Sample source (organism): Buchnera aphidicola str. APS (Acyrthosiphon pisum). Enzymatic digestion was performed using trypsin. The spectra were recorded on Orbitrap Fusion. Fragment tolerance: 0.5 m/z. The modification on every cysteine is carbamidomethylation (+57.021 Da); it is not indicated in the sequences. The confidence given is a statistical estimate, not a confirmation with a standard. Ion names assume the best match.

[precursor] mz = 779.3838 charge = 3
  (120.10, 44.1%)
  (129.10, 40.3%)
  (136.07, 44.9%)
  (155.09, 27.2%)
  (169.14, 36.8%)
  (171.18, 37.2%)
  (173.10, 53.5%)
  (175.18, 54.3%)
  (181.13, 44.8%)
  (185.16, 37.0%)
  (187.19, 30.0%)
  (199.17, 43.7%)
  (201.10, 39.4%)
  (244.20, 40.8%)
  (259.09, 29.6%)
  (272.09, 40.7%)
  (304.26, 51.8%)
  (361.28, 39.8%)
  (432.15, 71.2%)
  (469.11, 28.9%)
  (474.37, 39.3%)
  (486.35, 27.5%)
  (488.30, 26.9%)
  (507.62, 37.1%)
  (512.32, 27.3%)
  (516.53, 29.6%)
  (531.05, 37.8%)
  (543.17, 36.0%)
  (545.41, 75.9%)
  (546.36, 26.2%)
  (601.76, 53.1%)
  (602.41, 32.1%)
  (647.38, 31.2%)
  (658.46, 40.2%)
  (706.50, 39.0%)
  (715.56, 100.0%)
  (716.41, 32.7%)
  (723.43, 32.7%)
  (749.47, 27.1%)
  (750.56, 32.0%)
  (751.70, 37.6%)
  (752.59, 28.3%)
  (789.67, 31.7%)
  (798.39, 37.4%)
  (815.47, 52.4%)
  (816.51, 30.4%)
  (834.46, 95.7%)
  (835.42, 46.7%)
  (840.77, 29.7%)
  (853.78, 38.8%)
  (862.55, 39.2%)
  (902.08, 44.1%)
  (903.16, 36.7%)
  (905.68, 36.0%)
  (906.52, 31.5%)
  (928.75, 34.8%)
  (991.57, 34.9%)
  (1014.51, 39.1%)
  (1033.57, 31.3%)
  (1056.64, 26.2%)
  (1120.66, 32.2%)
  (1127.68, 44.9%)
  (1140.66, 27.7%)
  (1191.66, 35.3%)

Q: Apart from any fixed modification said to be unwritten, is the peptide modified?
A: Yes. Mods: oxidation on M15.

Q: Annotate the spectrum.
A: 175.18 is y1+, 304.26 is y2+, 432.15 is y3+, 545.41 is y4+, 658.46 is y5+, 715.56 is y6+, 862.55 is y7+, 991.57 is y8+, 1120.66 is y9+, 1191.66 is y10+, 486.35 is b5+, 706.50 is b7+, 834.46 is b8+, 516.53 is b10++, 201.10 is a2+, 136.07 is immonium Y, 546.36 is y4+ iso1, 716.41 is y6+ iso1, 835.42 is b8+ iso1

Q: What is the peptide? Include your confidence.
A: MPSAVGYQPTLAEEM(+15.99)GLLQER
Match confidence: very strong
Other candidates: none

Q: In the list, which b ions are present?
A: b5, b7, b8 and b10.

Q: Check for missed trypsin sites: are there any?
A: Zero.